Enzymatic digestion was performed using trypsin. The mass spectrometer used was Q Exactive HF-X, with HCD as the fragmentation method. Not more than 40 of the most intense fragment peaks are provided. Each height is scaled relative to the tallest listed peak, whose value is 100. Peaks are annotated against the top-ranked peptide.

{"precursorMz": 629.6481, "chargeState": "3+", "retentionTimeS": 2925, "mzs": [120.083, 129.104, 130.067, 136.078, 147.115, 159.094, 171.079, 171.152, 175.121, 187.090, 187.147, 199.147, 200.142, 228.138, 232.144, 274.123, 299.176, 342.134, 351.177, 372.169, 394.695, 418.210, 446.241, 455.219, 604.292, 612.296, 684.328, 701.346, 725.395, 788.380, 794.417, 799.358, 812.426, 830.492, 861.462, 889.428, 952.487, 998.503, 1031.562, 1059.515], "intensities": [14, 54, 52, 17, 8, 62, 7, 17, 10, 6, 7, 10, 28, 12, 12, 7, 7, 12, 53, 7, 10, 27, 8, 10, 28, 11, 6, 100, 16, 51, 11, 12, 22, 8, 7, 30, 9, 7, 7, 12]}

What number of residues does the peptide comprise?
It has 17 residues.

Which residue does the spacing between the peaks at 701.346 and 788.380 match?
The gap amounts to 87.034; the matching residue is serine (S) at residue mass 87.032.

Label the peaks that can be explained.
159.094: W immonium | 175.121: y1 | 200.142: int(AK) | 232.144: y2 | 274.123: int(SW) | 342.134: int(PDE) | 351.177: y6++ | 394.695: y7++ | 418.210: y4 | 455.219: int(PDEI) | 604.292: y5 | 701.346: y6 | 725.395: b7 | 788.380: y7 | 794.417: b8-H2O | 812.426: b8 | 889.428: y8 | 998.503: b9

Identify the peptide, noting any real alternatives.
AAKPDEISWTSPWGEGR
Posterior probability: 0.99

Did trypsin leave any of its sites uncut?
It has none.